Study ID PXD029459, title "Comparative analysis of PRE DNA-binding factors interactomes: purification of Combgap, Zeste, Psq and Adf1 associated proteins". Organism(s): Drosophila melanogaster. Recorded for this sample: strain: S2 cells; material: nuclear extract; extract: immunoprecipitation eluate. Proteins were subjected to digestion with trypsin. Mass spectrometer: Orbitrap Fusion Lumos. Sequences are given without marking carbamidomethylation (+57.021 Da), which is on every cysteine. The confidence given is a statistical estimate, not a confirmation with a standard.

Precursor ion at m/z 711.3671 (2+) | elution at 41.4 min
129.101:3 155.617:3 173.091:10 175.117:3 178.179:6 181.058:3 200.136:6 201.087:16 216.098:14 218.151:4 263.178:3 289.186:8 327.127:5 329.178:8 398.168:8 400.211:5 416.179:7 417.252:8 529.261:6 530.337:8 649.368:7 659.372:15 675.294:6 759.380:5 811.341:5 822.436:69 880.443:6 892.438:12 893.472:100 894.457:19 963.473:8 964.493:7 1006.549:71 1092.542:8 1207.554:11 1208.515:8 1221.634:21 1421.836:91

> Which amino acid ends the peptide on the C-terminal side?
That is lysine (K).

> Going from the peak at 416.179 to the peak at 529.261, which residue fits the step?
Between the peaks lies a gap of 113.082, matching leucine or isoleucine (L/I), for which the residue mass is 113.084.

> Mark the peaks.
218.151: y(2) +AK
289.186: y(3) +A
417.252: y(4) +Q
530.337: y(5) +L
659.372: y(6) +E
822.436: y(7) +Y
893.472: y(8) +A
1006.549: y(9) +L
1221.634: y(11) +SQ
201.087: b(2) +AE
416.179: b(4) +SQ
529.261: b(5) +L
129.101: y(1)-H2O
398.168: b(4)-H2O
173.091: a(2)
216.098: int. SQ

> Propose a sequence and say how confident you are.
1. AESQLAYELQAAK | near certain

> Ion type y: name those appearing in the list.
y2, y3, y4, y5, y6, y7, y8, y9 and y11.

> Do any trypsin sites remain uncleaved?
Zero missed sites.

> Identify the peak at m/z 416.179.
m/z 416.179 corresponds to b(4), i.e. the first 4 residues (AESQ), charge 1+.

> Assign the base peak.
The identity of the m/z 893.472 peak is y(8): the last 8 residues (AYELQAAK), charge 1+.